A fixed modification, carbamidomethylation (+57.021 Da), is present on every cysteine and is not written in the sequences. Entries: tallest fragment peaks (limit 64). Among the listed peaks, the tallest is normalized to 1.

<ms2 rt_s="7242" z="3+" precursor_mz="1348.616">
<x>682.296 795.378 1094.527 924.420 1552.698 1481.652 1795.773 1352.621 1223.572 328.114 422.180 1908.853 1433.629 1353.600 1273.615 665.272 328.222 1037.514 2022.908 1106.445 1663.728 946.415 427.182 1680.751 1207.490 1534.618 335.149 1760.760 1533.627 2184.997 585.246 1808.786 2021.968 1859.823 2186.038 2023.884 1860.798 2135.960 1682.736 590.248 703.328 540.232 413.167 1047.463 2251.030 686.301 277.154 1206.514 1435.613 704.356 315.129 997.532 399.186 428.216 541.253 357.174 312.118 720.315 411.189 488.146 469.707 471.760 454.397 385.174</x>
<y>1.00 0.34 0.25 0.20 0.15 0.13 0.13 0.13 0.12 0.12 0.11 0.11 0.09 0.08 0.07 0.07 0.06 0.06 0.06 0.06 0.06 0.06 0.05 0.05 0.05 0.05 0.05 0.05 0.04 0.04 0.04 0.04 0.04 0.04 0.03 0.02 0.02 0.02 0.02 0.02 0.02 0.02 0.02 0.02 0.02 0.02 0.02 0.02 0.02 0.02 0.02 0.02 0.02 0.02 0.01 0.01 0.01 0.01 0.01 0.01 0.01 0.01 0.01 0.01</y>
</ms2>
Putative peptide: LITPEGEKEFECPDDVYILDQAEEEGLELPYSCR, probability 99%
Modified residues: only the fixed ones
Chemical formula: C176H267N41O64S2
Calculated monoisotopic mass: 4042.8340 Da
Bonds covered: 21 of 33
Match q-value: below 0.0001
Protein match: Ferredoxin (LOC100808254, I1LTF4)
Position in protein: 56-89
Protein's organism: Glycine max
Order not shown by the fragments: L1-T3, P4-E9, F10-E11, C12-D15, C33-R34
Fragment matches: int YI at 277.154, int DQA at 315.129, int PDD at 328.114, b3 at 328.222, y2 at 335.149, int LDQ at 357.174, int PEGE at 413.167, y3 at 422.180, int PDDV at 427.182, int LDQA at 428.216, int CPDD at 488.146, y4 at 585.246, int PDDVY at 590.248, y5-NH3 at 665.272, y5 at 682.296, int PDDVYI at 703.328, y6 at 795.378, y7 at 924.420, y16-NH3++ at 946.415, b9 at 997.532, y8 at 1037.514, y9 at 1094.527, y10 at 1223.572, b11 at 1273.615, y11 at 1352.621, y12 at 1481.652, y13 at 1552.698, y14-NH3 at 1663.728, y14 at 1680.751, b15 at 1760.760, y15 at 1795.773, b16 at 1859.823, y16 at 1908.853, y17 at 2021.968, b17 at 2022.908, b18 at 2135.960, y18 at 2184.997

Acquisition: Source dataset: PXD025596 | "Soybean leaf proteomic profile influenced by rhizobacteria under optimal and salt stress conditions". The sample derives from Glycine max. Experimental condition: material: leaf; setting: growth chamber, vermiculite; time: 28 days after planting. Proteolysis was carried out with trypsin. For these measurements the instrument was Q Exactive HF.